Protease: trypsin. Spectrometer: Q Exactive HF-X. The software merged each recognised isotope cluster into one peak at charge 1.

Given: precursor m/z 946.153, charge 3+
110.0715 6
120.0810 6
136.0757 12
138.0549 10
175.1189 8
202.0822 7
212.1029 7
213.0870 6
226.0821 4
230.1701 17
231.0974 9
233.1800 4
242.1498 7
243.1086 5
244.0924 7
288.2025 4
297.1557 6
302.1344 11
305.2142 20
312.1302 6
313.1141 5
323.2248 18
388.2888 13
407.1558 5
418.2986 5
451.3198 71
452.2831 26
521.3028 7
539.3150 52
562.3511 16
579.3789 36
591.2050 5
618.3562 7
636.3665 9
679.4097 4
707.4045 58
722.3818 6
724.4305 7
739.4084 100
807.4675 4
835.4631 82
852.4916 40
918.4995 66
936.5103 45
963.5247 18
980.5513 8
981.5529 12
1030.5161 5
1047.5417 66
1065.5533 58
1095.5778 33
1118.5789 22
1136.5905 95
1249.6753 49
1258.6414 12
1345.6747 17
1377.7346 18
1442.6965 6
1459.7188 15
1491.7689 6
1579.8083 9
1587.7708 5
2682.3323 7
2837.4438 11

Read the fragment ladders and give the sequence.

Neutral mass 2835.437 Da (precursor m/z 946.153, 3+).

Starting from water plus a proton (19.018), the y series reads from the C-terminus:
y1 451.3198: +432.3020 = K(+304.21)
y2 579.3789: +128.0591 = Q
y3 739.4084: +160.0295 = C(+57.02)
y4 852.4916: +113.0832 = L/I
y5 980.5513: +128.0597 = Q
y6 1095.5778: +115.0265 = D
y7 1258.6414: +163.0636 = Y
y8 1345.6747: +87.0333 = S
y9 1459.7188: +114.0441 = N
y10 1587.7708: +128.0520 = Q
The gap from the last y ion to the whole peptide (MH+) is 1248.67, which corresponds to a gap, not read here

b ions, from the N-terminus, starting at a proton (1.007):
b1 452.2831: +451.2758 = F with the terminal +304.21
b2 539.3150: +87.0319 = S
b3 636.3665: +97.0515 = P
b4 707.4045: +71.0380 = A
b5 835.4631: +128.0586 = Q
b6 936.5103: +101.0472 = T
b7 1065.5533: +129.0430 = E
b8 1136.5905: +71.0372 = A
b9 1249.6753: +113.0848 = L/I
b10 1377.7346: +128.0593 = Q
b11 1491.7689: +114.0343 = N

matched_peptide = [+304.2071]-FSPAQTEALQNSYDQLC[+57.0215]QK[+304.2071]; calculated_mass = 2835.436 Da. Caveat: nothing in these steps tells L from I.

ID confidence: 0.99
Ion assignments: immonium F 120.0810, immonium Y 136.0757, internal-NS 202.0822, internal-TE-H2O 213.0870, internal-TE 231.0974, internal-LQ 242.1498, internal-QN 243.1086, internal-DQ 244.0924, internal-PAQ 297.1557, internal-TEA 302.1344, cleaved tag 305.2142, internal-YDQ 407.1558, y1+ 451.3198, b1+ 452.2831, b2-H2O+ 521.3028, b2+ 539.3150, y2-NH3+ 562.3511, y2+ 579.3789, b3-H2O+ 618.3562, b3+ 636.3665, a4+ 679.4097, b4+ 707.4045, y3-NH3+ 722.3818, y3+ 739.4084, a5+ 807.4675, b5+ 835.4631, y4+ 852.4916, b6-H2O+ 918.4995, b6+ 936.5103, y5-NH3+ 963.5247, y5+ 980.5513, b7-H2O+ 1047.5417, b7+ 1065.5533, y6+ 1095.5778, b8-H2O+ 1118.5789, b8+ 1136.5905, b9+ 1249.6753, y7+ 1258.6414, y8+ 1345.6747, b10+ 1377.7346, y9-NH3+ 1442.6965, y9+ 1459.7188, b11+ 1491.7689, y10+ 1587.7708